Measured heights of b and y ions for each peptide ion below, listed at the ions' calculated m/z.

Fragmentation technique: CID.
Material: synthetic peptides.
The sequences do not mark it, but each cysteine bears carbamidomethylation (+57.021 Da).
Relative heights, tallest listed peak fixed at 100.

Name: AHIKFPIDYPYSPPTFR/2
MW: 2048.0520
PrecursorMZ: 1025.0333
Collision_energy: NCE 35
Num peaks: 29
322.187 11 y(2)
450.282 6 b(4)
461.761 1 b(8)^2+
520.288 2 y(4)
597.351 28 b(5)
617.341 19 y(5)
694.404 1 b(6)
704.373 5 y(6)
716.867 1 b(12)^2+
726.862 2 y(12)^2+
765.393 4 b(13)^2+
800.396 4 y(13)^2+
807.488 4 b(7)
864.443 17 y(14)^2+
867.436 2 y(7)
920.985 28 y(15)^2+
922.515 52 b(8)
964.489 28 y(8)
989.515 6 y(16)^2+
1085.578 14 b(9)
1127.552 76 y(9)
1242.579 9 y(10)
1345.694 3 b(11)
1355.663 2 y(11)
1432.726 12 b(12)
1452.716 100 y(12)
1599.784 35 y(13)
1727.879 11 y(14)
1840.963 2 y(15)

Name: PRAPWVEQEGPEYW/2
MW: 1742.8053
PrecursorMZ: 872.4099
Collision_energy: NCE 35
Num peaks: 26
254.161 2 b(2)
325.198 4 b(3)
368.160 11 y(2)
418.724 6 b(7)^2+
497.203 1 y(3)
575.786 6 b(10)^2+
594.256 10 y(4)
608.330 16 b(5)
624.312 3 b(11)^2+
651.277 18 y(5)
688.833 21 b(12)^2+
707.399 44 b(6)
770.365 100 b(13)^2+
780.320 9 y(6)
823.884 3 y(13)^2+
836.441 32 b(7)
908.378 9 y(7)
964.500 24 b(8)
1037.421 9 y(8)
1093.542 45 b(9)
1136.490 4 y(9)
1150.564 26 b(10)
1376.659 18 b(12)
1419.622 5 y(11)
1490.659 6 y(12)
1539.723 2 b(13)

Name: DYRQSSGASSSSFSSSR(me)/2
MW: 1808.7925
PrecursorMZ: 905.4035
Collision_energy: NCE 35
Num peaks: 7
766.358 3 y(15)^2+
847.890 100 y(16)^2+
858.395 1 y(8)
1073.486 2 y(11)
1160.518 1 y(12)
1247.550 2 y(13)
1375.608 2 y(14)

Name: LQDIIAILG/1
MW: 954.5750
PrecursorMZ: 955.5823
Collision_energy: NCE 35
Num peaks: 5
470.261 2 b(4)
583.345 4 b(5)
654.382 19 b(6)
767.466 91 b(7)
880.550 100 b(8)

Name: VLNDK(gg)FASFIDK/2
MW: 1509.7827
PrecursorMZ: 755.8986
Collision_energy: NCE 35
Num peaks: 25
262.140 14 y(2)
327.203 4 b(3)
375.224 11 y(3)
416.222 1 b(6)^2+
442.230 9 b(4)
522.292 24 y(4)
535.287 9 y(8)^2+
568.790 1 b(9)^2+
592.801 15 y(9)^2+
609.324 50 y(5)
649.822 100 y(10)^2+
680.361 42 y(6)
682.846 2 b(11)^2+
684.367 19 b(5)
706.364 28 y(11)^2+
827.430 56 y(7)
831.436 16 b(6)
902.473 25 b(7)
989.505 13 b(8)
1069.568 27 y(8)
1136.573 11 b(9)
1184.595 21 y(9)
1249.658 18 b(10)
1298.638 21 y(10)
1364.684 11 b(11)

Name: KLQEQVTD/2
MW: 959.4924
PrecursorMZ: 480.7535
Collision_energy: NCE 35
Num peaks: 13
235.092 43 y(2)
242.186 2 b(2)
334.161 10 y(3)
363.711 5 b(6)^2+
370.245 11 b(3)
414.235 100 b(7)^2+
462.219 10 y(4)
499.287 7 b(4)
591.262 11 y(5)
627.346 15 b(5)
719.321 3 y(6)
726.414 76 b(6)
827.462 34 b(7)

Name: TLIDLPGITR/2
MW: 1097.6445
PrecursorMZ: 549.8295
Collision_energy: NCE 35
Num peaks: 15
215.139 42 b(2)
276.167 6 y(2)
328.223 17 b(3)
389.251 1 y(3)
443.250 58 b(4)
446.272 5 y(4)
499.306 7 y(9)^2+
543.325 73 y(5)
556.334 7 b(5)
653.387 2 b(6)
656.409 20 y(6)
771.436 73 y(7)
823.492 4 b(8)
884.520 100 y(8)
997.604 1 y(9)

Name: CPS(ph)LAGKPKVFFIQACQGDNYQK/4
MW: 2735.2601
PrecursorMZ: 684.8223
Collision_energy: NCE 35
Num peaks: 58
258.091 3 b(2)
275.171 4 y(2)
334.156 2 y(5)^2+
340.496 3 b(9)^3+
362.667 2 y(6)^2+
373.519 2 b(10)^3+
397.667 2 b(7)^2+
425.089 4 b(3)
426.696 10 y(7)^2+
438.235 9 y(3)
471.565 3 b(12)^3+
506.711 17 y(8)^2+
509.259 5 b(13)^3+
510.241 8 b(9)^2+
538.173 7 b(4)
542.230 31 y(9)^2+
552.278 79 y(4)
559.775 5 b(10)^2+
575.625 73 b(15)^3+
606.259 13 y(10)^2+
609.210 10 b(5)
615.970 10 y(15)^3+
628.968 40 b(16)^3+
633.309 6 b(11)^2+
648.321 9 y(16)^3+
662.801 19 y(11)^2+
666.232 25 b(6)
667.305 25 y(5)
671.654 37 b(17)^3+
690.662 2 b(18)^3+
706.843 15 b(12)^2+
710.026 3 y(18)^3+
724.326 63 y(6)
729.004 11 b(19)^3+
733.705 2 y(19)^3+
736.335 2 y(12)^2+
763.385 30 b(13)^2+
767.018 19 b(20)^3+
771.400 2 y(20)^3+
794.327 5 b(7)
809.870 4 y(13)^2+
821.373 21 b(21)^3+
827.415 77 b(14)^2+
852.385 41 y(7)
859.404 13 y(14)^2+
862.933 33 b(15)^2+
864.059 100 b(22)^3+
891.379 2 b(8)
942.949 17 b(16)^2+
1006.978 1 b(17)^2+
1012.415 17 y(8)
1019.474 1 b(9)
1036.025 3 y(17)^2+
1083.452 15 y(9)
1118.543 2 b(10)
1150.024 2 b(20)^2+
1211.511 1 y(10)
1231.555 1 b(21)^2+

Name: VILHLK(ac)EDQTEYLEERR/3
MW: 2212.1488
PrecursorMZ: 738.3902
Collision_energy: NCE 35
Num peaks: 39
213.160 2 b(2)
230.635 7 y(3)^2+
288.697 1 b(5)^2+
295.156 1 y(4)^2+
331.220 6 y(2)
351.698 2 y(5)^2+
373.750 2 b(6)^2+
433.230 9 y(6)^2+
438.271 1 b(7)^2+
460.263 4 y(3)
463.303 10 b(4)
497.751 3 y(7)^2+
548.275 5 y(8)^2+
559.814 3 b(9)^2+
576.387 19 b(5)
589.305 2 y(4)
610.338 7 b(10)^2+
612.304 20 y(9)^2+
669.818 7 y(10)^2+
674.859 17 b(11)^2+
702.389 16 y(5)
746.492 12 b(6)
756.391 2 b(12)^2+
812.933 4 b(13)^2+
819.392 62 y(12)^2+
875.934 100 y(13)^2+
877.454 26 b(14)^2+
941.975 4 b(15)^2+
944.463 67 y(14)^2+
990.562 11 b(8)
994.495 4 y(7)
1001.005 76 y(15)^2+
1020.026 6 b(16)^2+
1057.547 3 y(16)^2+
1095.543 1 y(8)
1219.668 3 b(10)
1223.601 2 y(9)
1348.711 4 b(11)
1511.774 2 b(12)